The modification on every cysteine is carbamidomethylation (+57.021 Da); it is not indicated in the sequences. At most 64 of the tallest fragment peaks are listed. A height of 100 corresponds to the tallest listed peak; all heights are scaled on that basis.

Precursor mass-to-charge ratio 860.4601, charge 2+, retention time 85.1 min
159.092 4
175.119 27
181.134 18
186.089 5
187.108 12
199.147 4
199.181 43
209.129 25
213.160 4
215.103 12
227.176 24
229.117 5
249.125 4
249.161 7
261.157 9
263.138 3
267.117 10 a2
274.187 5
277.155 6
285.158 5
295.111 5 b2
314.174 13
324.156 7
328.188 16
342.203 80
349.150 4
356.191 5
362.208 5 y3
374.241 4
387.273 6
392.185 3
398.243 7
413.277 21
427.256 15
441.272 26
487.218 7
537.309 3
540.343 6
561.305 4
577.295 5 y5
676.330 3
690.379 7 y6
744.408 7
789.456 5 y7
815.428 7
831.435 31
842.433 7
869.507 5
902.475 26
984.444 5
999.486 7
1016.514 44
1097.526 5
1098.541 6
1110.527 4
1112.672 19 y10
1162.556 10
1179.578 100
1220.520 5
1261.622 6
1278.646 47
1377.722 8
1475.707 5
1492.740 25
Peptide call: MYGQQPILVLSQNTK (high)
Modified residues: none
Elemental formula: C76H126N20O23S
Precursor mass error: +1.8 ppm
Backbone bonds with an ion: 6 of 14
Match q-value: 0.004
Protein: T-complex protein 1 subunit gamma (101744569, A0A8R1WM51)
Residues: 1-15
Order not shown by the fragments: M1-Y2, G3-Q5, P6-L8, S11-Q12, N13-K15

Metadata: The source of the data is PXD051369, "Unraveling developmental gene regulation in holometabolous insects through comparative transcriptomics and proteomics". Sample origin: Bombyx mori. Experimental condition: material: whole animal; time: pupa, day 3 post-pupation; stage: pupa. Digestion was done with trypsin. Mass spectrometer: Orbitrap Exploris 480. Fragmentation method: HCD.